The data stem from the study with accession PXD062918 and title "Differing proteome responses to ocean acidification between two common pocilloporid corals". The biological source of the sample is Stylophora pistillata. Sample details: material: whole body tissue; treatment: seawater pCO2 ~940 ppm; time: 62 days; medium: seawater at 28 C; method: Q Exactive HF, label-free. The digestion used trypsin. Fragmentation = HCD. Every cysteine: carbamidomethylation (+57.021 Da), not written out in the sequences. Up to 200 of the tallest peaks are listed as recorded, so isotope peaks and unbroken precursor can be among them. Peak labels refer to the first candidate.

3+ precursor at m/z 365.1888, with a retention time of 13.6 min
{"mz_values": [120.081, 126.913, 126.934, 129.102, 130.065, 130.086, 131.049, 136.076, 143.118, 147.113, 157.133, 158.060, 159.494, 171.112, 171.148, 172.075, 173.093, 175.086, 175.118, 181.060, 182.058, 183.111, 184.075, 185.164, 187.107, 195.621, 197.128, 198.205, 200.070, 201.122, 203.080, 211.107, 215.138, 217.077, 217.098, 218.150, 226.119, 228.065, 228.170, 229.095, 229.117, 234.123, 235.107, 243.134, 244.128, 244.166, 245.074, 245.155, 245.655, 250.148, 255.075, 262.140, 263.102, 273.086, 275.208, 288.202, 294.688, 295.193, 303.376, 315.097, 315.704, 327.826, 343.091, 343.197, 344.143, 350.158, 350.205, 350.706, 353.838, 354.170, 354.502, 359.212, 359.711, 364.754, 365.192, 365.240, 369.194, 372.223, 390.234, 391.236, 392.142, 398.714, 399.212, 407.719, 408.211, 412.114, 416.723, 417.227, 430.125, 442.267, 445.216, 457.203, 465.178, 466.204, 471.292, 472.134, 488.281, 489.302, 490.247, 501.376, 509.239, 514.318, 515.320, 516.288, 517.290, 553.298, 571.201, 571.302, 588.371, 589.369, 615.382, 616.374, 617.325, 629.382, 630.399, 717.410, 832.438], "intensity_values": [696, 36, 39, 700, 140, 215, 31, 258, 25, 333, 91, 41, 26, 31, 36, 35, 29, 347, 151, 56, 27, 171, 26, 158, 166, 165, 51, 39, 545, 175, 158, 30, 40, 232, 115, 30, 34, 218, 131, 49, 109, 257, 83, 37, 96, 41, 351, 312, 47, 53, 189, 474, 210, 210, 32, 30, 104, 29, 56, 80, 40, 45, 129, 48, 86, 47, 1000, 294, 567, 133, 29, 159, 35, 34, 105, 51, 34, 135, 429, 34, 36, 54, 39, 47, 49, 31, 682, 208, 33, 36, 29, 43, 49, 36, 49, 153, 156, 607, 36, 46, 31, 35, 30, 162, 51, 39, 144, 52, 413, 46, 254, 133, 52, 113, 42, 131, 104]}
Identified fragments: 147.11 y1, 262.14 y2, 390.23 y3, 195.62 y3^2+, 489.30 y4, 245.16 y4^2+, 588.37 y5, 294.69 y5^2+, 717.41 y6, 359.21 y6^2+, 832.44 y7, 416.72 y7^2+, 129.10 y1-H2O, 130.09 y1-NH3, 244.13 y2-H2O, 372.22 y3-H2O, 187.11 y3-NH3^2+, 471.29 y4-H2O, 350.21 y6-H2O^2+, 407.72 y7-H2O^2+, 408.21 y7-NH3^2+, 234.12 a2, 201.12 EV-CO internal, 211.11 EV-H2O internal, 228.17 VK internal, 229.12 EV internal, 235.11 FD-CO internal, 245.07 DE internal, 263.10 FD internal, 343.20 VKD internal, 344.14 DEV internal, 392.14 FDE internal, 442.27 VVKD internal, 120.08 immonium F, 245.66 y4^2+ isotope, 350.71 y6-H2O^2+ isotope, 359.71 y6^2+ isotope, 391.24 y3 isotope, 417.23 y7^2+ isotope, 589.37 y5 isotope
Leading candidate: NFDEVVKDK [99%]
Modifications: none | Chemical formula: C48H76N12O17 | Calculated monoisotopic mass: 1092.5451 Da | Precursor mass error: -0.5 ppm | Taxon: Stylophora pistillata | Neutral mass: 1092.545 Da